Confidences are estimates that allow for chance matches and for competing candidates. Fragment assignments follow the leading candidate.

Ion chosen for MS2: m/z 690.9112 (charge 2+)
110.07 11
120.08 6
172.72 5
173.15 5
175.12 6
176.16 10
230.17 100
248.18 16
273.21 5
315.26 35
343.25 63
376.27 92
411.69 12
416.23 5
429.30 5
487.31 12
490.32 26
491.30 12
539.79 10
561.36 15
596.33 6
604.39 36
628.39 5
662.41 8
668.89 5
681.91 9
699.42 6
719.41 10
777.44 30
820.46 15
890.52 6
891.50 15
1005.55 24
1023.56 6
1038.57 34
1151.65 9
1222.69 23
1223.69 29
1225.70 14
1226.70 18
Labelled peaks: 376.27 y1, 491.30 y2, 604.39 y3, 719.41 y4, 820.46 y5, 891.50 y6, 1038.57 y7, 343.25 b1, 490.32 b2, 561.36 b3, 662.41 b4, 777.44 b5, 890.52 b6, 1005.55 b7, 315.26 a1, 681.91 precursor-H2O++, 120.08 imm(F), 230.17 intact tag
Proposed sequence: [TMT6plex]-IFATDIDK[TMT6plex]
Est. probability: 0.99
Also possible: n/a
Modifications: a TMT 6/10/11-plex tag on the N-terminus and a TMT 6/10/11-plex tag on K8; Elemental formula: C58[13C]8H107N11[15N]2O18; Backbone bonds with an ion: 7 of 7

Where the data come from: Taxonomy: Oceanidesulfovibrio marinus. Recorded for this sample: run type: fraction series; strain: CS1; material: cells. Enzymatic digestion was performed using trypsin. MS2 spectra: HCD, acquired on Q Exactive Plus.